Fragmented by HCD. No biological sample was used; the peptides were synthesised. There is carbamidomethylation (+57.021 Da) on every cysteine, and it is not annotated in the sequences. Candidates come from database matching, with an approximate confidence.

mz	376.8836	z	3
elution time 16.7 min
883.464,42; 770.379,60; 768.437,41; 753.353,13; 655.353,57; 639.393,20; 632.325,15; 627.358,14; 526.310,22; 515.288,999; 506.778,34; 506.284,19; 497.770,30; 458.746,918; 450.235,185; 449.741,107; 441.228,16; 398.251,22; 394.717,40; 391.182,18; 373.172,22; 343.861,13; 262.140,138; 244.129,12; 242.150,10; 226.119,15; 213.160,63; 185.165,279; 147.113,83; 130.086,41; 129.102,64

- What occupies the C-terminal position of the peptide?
  Lysine, written K.

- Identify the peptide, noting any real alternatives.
  VLQRLQEDK
Confidence in the match: near certain, 99%

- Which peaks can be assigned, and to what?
  129.102 y1-H2O, 130.086 y1-NH3, 147.113 y1, 185.165 a2, 213.160 b2, 242.150 int(LQ), 244.129 y2-H2O, 262.140 y2, 343.861 y8^3, 373.172 y3-H2O, 391.182 y3, 394.717 y6^2, 398.251 int(LQR), 449.741 y7-H2O^2, 450.235 y7-NH3^2, 458.746 y7^2, 506.284 y8-H2O^2, 506.778 y8-NH3^2, 515.288 y8^2, 526.310 int(QRLQ), 632.325 y5